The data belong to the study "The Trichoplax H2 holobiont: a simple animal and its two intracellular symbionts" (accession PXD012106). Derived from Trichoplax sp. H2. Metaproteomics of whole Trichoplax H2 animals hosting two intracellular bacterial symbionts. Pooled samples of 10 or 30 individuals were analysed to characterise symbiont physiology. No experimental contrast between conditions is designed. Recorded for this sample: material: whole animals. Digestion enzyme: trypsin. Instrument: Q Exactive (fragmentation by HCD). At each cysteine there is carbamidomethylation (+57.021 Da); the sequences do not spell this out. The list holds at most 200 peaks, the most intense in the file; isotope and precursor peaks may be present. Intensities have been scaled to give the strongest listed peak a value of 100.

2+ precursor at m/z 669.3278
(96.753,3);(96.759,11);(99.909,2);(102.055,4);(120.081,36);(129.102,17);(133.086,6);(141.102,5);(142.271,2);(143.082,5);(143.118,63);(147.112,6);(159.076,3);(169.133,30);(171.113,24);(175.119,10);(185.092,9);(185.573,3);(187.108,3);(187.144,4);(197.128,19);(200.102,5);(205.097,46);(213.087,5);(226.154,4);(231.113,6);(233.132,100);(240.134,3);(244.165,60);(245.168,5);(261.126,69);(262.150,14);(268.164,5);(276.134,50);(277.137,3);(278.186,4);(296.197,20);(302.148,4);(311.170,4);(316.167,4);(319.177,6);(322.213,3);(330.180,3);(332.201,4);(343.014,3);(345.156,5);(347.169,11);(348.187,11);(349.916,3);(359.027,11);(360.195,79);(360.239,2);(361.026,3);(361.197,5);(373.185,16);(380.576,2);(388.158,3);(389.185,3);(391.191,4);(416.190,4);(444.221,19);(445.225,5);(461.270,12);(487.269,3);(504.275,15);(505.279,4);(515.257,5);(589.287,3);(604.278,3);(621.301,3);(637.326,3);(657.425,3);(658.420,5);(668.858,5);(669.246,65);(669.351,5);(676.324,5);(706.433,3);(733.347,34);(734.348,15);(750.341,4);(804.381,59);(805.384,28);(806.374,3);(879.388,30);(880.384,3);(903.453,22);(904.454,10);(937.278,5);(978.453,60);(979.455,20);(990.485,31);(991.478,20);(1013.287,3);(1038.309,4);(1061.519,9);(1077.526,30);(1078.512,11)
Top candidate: M(ox)LVVEECLNSK - 0.98
Modified residues: oxidation on M1 | Elemental formula: C55H96N14O20S2 | Intensity explained: 36% | Protein match: T-complex protein 1 subunit epsilon (TRIADDRAFT_37252, B3RQ14) | Protein positions: 372-382 | Precursor neutral mass: 1336.641 Da
Fragment annotation: Imm-E 102.055, y1-H2O 129.102, y1 147.112, b2-CH4SO 197.128, a2 233.132, b2 261.126, b3-CH4SO 296.197, y5-H2O^2 302.148, y3-H2O 330.180, a3 332.201, y3 348.187, b3 360.195, b3+i 361.197, y4 461.270, y5-NH3 604.278, y5 621.301, prec-CH4SO^2 637.326, y6 750.341, y7 879.388, y7+i 880.384, y8 978.453, y8+i 979.455, y9 1077.526
Probable second peptide in the scan: FGAASVAGGDLESR/2 at m/z 668.83, with y1 175.119, b2 205.097, y2 262.150, b3 276.134, b4 347.169, y3 391.191, y4 504.275, y6 676.324, y7 733.347, y8 804.381, y9 903.453, y10 990.485, y11 1061.519